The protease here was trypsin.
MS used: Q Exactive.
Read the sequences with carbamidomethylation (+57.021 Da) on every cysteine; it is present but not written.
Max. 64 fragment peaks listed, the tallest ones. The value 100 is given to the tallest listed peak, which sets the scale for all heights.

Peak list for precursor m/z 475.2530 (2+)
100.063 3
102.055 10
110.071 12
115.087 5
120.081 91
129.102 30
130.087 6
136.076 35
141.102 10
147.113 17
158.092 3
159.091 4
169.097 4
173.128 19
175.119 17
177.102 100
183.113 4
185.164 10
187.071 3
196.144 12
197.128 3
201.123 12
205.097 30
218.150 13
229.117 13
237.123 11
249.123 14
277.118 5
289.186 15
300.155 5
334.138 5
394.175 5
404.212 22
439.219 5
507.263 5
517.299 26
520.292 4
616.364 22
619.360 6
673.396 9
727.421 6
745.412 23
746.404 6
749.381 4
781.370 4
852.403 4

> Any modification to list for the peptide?
No.

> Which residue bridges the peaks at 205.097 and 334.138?
The two peaks differ by 129.041; this matches glutamate (E), residue mass 129.043.

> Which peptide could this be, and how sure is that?
GFEVIDAAK, very strong

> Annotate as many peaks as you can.
147.113 y1, 218.150 y2, 289.186 y3, 404.212 y4, 517.299 y5, 616.364 y6, 745.412 y7, 205.097 b2, 334.138 b3, 129.102 y1-H2O, 130.087 y1-NH3, 201.123 y2-NH3, 177.102 a2, 187.071 int. DA, 229.117 int. EV, 249.123 int. FE-CO, 277.118 int. FE, 300.155 int. IDA, 102.055 immonium E, 120.081 immonium F

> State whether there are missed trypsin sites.
No missed sites.